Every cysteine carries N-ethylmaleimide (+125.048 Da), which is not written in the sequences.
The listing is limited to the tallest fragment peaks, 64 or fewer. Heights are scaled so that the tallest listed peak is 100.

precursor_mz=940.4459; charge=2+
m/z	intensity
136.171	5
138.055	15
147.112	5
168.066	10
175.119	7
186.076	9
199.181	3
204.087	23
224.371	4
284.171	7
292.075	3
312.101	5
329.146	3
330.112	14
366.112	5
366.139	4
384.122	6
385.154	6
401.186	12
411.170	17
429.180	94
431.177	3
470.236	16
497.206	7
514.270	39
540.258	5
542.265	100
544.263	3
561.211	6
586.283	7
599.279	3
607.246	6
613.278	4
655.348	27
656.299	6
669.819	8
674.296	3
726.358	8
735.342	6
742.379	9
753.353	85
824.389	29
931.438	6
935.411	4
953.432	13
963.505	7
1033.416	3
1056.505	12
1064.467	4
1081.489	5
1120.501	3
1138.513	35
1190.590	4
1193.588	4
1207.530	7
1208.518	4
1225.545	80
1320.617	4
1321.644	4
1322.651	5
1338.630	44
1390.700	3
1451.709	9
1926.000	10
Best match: CTVILSGQEAPGEGEHK
Match probability: 0.99
Chemical formula: C79H126N22O29S
Mass error: -0.5 ppm
Explained intensity: 80%
Protein match: 5'-3' exoribonuclease 1 (pcm, Q9XZU2)
Location: 163-179
Neutral mass: 1878.877 Da
Labelled peaks: 542.27: b4, 429.18: b3, 753.35: y7, 1225.55: y12, 1338.63: y13, 514.27: a4, 1138.51: y11, 824.39: y8, 655.35: b5, 411.17: b3-H2O, 470.24: y4, 330.11: b2, 953.43: y9, 401.19: a3, 1056.51: b9, 1451.71: y14, 742.38: b6, 726.36: y14++, 669.82: y13++, 284.17: y2, 1207.53: y12-H2O, 656.30: y6, 735.34: y7-H2O, 607.25: PGEGEH internal, 931.44: precursor-H2O++, 147.11: y1, 312.10: b2-H2O, 1081.49: y10, 1064.47: y10-NH3, 1320.62: y13-H2O, 613.28: y12++, 1208.52: y12-NH3, 329.15: QEA internal, 1120.50: y11-H2O, 599.28: y5

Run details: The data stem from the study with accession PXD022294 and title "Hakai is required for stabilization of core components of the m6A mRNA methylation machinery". The analysed material came from Drosophila melanogaster. Sample details: strain: S2R+; material: cells; genotype: control knockdown (lacZ dsRNA). The digest was prepared with trypsin. Fragmentation was carried out by HCD, with Q Exactive Plus as the instrument.